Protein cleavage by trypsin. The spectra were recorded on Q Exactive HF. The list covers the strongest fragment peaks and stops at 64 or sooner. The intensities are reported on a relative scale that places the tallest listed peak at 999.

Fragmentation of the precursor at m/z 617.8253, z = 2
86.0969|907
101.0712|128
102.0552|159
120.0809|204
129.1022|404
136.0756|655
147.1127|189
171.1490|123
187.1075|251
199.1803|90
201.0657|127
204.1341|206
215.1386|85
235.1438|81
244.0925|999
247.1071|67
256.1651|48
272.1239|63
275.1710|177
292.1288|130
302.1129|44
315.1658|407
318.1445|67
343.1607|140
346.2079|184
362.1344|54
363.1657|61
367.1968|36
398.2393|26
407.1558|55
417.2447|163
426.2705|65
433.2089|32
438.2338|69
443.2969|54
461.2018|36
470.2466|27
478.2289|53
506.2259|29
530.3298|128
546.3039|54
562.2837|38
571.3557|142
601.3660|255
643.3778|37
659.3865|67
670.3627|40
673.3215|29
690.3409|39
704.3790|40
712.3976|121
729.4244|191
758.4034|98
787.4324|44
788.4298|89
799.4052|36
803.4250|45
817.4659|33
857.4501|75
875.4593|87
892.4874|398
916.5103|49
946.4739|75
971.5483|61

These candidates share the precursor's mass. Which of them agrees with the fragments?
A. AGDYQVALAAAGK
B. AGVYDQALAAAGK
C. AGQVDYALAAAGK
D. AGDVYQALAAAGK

Answer: D
Counting the matched b and y ions gives 9 for A, 9 for B, 7 for C and 12 for D.

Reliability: firm, 99%
Marked peaks: 147.11 y1, 204.13 y2, 275.17 y3, 346.21 y4, 417.24 y5, 530.33 y6, 601.37 y7, 729.42 y8, 892.49 y9, 244.09 b3, 343.16 b4, 506.23 b5, 129.10 y1-18, 187.11 y2-17, 712.40 y8-17, 875.46 y9-17, 438.23 y9-17^2, 101.07 a2, 315.17 a4, 478.23 a5, 256.17 int(ALA), 272.12 int(GDV), 292.13 int(YQ), 363.17 int(YQA), 86.10 L/I immonium, 136.08 Y immonium